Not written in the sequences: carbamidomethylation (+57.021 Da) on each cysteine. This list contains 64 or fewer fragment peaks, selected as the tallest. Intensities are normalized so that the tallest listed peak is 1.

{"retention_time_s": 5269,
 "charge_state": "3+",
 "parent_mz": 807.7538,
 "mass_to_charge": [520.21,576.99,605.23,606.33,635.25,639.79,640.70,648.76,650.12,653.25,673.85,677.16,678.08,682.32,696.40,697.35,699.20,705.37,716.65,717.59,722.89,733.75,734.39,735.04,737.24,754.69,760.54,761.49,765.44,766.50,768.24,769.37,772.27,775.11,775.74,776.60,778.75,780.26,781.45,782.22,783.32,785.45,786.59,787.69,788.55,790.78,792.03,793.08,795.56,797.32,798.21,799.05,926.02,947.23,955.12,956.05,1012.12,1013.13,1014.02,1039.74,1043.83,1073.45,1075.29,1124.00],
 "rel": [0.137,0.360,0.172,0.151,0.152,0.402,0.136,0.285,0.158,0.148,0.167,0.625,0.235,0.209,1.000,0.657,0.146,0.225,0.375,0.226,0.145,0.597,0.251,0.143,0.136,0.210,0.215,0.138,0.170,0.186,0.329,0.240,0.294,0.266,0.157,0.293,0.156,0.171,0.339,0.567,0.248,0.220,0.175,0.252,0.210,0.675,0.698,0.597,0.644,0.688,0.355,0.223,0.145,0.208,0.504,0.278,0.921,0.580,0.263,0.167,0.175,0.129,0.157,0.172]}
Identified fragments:
m/z 677.16: y6
m/z 792.03: y7 +D
m/z 955.12: y8 +Y
m/z 1012.12: y9 +G
m/z 635.25: y12++ +GSL
m/z 576.99: b11++
m/z 605.23: b12++ +G
m/z 648.76: b13++ +S
m/z 705.37: b14++ +L
m/z 733.75: b15++ +G
m/z 1124.00: b22++
m/z 775.11: y7-NH3
m/z 780.26: b8-H2O
m/z 639.79: b13-H2O++
m/z 696.40: b14-H2O++
m/z 678.08: y6 M+1
m/z 956.05: y8 M+1
m/z 1013.13: y9 M+1
Call: IQVSDAAIQLLGSLGYDPNYGAR, 75%; else IQVTDAAVQLLGSLGYDPNYGAR, 15%
More than one peptide fits the precursor and some of the fragments.

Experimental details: For digestion, trypsin was used. Note that fragmentation was by CID. Fragment tolerance: 0.5 m/z.